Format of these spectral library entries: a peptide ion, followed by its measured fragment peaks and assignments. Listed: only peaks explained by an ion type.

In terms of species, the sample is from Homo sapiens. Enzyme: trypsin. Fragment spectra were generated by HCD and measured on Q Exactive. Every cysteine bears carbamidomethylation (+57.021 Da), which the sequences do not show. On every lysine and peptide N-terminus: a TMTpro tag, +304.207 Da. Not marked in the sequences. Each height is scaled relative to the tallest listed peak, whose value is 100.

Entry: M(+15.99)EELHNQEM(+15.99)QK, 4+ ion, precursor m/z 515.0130
-----
110.072   100 "imm(H)"
451.320   83 "y(1)"
305.214   53 "tag ion"
102.055   48 "imm(E)"
562.351   36 "y(2)-NH3"
646.336   35 "b(3)-CH4SO"
759.420   30 "b(4)-CH4SO"
823.418   29 "b(4)"
537.764   27 "b(6)++"
710.333   24 "b(3)"
601.793   22 "b(7)++"
452.250   22 "b(1)"
579.378   21 "y(2)"
101.071   21 "imm(Q)"
581.292   19 "b(2)"
517.293   15 "b(2)-CH4SO"
480.742   11 "b(5)++"
666.314   9 "b(8)++"
281.679   8 "y(2)-NH3++"
561.364   6 "y(2)-H2O"
365.193   5 "int. LHN"
795.422   5 "a(4)"
380.167   5 "int. HNQ"
493.251   4 "int. LHNQ"
682.338   4 "a(3)"
528.759   4 "b(6)-H2O++"
657.803   4 "b(8)-NH3++"
372.152   4 "int. NQE"
380.194   4 "int. ELH"
226.163   3 "y(1)++"
896.477   3 "b(5)-CH4SO"
509.209   3 "int. HNQE"
-----
Assignment confidence: 99%

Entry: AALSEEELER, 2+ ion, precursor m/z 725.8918
-----
175.119   100 "y(1)"
417.246   25 "y(3)"
675.333   24 "y(5)"
376.252   24 "b(1)"
400.219   24 "y(3)-NH3"
546.289   23 "y(4)"
102.056   23 "imm(E)"
1004.500   22 "y(8)"
305.215   20 "tag ion"
447.290   19 "b(2)"
158.093   18 "y(1)-NH3"
560.373   17 "b(3)"
1034.534   16 "b(7)"
1075.528   14 "y(9)"
776.450   13 "b(5)"
112.087   12 "imm(R-NH3)"
348.257   11 "a(1)"
891.406   11 "y(7)"
905.491   11 "b(6)"
287.136   10 "y(2)-NH3"
647.407   10 "b(4)"
272.161   6 "int. ALS"
-----
Assignment confidence: 99%